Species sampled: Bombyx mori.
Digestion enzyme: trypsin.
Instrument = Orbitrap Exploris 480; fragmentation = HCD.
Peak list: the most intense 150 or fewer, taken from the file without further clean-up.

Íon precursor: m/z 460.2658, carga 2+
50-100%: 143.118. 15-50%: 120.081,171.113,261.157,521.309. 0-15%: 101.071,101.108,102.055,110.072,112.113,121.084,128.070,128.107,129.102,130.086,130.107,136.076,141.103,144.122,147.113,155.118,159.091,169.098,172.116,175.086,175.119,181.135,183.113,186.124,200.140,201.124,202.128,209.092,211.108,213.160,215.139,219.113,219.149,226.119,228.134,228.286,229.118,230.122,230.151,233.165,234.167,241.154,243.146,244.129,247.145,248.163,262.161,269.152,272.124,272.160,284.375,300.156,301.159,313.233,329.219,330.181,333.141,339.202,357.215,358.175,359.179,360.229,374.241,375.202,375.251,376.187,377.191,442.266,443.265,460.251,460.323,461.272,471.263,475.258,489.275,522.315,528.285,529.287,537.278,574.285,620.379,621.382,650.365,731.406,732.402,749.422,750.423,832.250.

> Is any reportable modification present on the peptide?
No modification to report.

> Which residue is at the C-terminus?
Residue: lysine (K).

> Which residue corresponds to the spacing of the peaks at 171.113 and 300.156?
Delta = 129.043; match: glutamate (E) (residue mass 129.043).

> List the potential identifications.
{"GLEVFINK": "99%"}

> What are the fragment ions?
101.11 [imm. K], 102.06 [imm. E], 120.08 [imm. F], 121.08 [imm. F 13C], 129.10 [y1-H2O], 130.09 [y1-NH3], 130.11 [y1-H2O 13C], 143.12 [a2], 144.12 [a2 13C], 147.11 [y1], 171.11 [b2], 172.12 [b2 13C], 200.14 [IN-CO internal], 201.12 [EV-CO internal], 202.13 [EV-CO internal 13C], 211.11 [EV-H2O internal], 219.15 [VF-CO internal], 228.13 [IN internal], 229.12 [EV internal], 230.12 [EV internal 13C], 243.15 [y2-H2O], 244.13 [y2-NH3], 247.15 [VF internal], 261.16 [y2], 262.16 [y2 13C], 272.16 [a3], 300.16 [b3], 301.16 [b3 13C], 357.22 [y3-NH3], 358.18 [EVF-H2O internal], 359.18 [EVF-H2O internal 13C], 360.23 [VFI internal], 374.24 [y3], 375.20 [FIN internal], 376.19 [EVF internal], 377.19 [EVF internal 13C], 489.28 [LEVF internal], 521.31 [y4], 522.32 [y4 13C], 528.29 [b5-H2O], 620.38 [y5], 621.38 [y5 13C], 731.41 [y6-H2O], 749.42 [y6], 750.42 [y6 13C]

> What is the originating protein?
Sorting nexin-3 (A0A8R2ANZ4), residues 125 to 132.

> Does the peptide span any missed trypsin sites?
No, none.